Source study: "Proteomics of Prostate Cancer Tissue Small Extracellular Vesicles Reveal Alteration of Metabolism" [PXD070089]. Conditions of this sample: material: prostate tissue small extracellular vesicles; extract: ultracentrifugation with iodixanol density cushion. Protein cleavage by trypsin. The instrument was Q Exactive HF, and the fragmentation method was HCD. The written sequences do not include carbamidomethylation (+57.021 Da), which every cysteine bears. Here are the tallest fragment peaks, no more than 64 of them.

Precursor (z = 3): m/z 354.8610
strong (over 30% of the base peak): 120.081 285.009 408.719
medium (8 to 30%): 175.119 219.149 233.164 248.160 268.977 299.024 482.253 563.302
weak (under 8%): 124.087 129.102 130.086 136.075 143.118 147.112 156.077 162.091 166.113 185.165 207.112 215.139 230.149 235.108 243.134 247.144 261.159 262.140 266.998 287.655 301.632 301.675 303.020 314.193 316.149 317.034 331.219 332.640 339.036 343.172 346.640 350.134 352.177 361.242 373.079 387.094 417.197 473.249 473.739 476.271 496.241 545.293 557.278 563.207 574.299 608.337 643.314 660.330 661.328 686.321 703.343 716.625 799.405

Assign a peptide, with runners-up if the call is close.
{"VFIENERR": "99%"}

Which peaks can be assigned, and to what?
120.08	immonium F
166.11	y2(2+)
175.12	y1
215.14	internal IE-CO
219.15	a2
233.16	internal FI-CO
243.13	internal IE
247.14	b2
261.16	internal FI
287.66	y4(2+)
314.19	y2-NH3
331.22	y2
343.17	y5-H2O(2+)
352.18	y5(2+)
408.72	y6(2+)
473.25	y7-H2O(2+)
473.74	y7-NH3(2+)
482.25	y7(2+)
557.28	y4-NH3
574.30	y4
686.32	y5-NH3
703.34	y5
799.41	y6-NH3

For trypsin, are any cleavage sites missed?
1; cleavage was missed after R7.

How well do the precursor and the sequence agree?
With a calculated m/z of 354.8612, the error comes to -0.6 ppm.

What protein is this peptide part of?
Mucin-2 (Fcgbpl1, E9PVG8), residues 489 to 496.